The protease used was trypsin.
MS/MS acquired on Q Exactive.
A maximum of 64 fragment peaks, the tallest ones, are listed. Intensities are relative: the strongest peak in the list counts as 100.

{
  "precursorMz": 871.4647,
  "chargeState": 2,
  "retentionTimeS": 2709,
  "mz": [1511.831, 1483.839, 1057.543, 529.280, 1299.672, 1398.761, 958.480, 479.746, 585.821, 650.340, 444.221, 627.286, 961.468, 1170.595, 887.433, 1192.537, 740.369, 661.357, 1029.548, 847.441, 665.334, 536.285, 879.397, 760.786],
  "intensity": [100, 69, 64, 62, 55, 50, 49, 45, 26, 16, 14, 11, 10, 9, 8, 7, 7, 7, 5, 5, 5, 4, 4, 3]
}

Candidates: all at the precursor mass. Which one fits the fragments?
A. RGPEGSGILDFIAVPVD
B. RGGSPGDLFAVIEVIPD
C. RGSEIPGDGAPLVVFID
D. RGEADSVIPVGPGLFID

B

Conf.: secure, 99%
What each peak is: 444.221 -> b9^2; 479.746 -> b10^2; 529.280 -> b11^2; 585.821 -> b12^2; 627.286 -> b7; 650.340 -> b13^2; 740.369 -> b8; 887.433 -> b9; 958.480 -> b10; 1029.548 -> a11; 1057.543 -> b11; 1299.672 -> b13; 1398.761 -> b14; 1483.839 -> a15; 1511.831 -> b15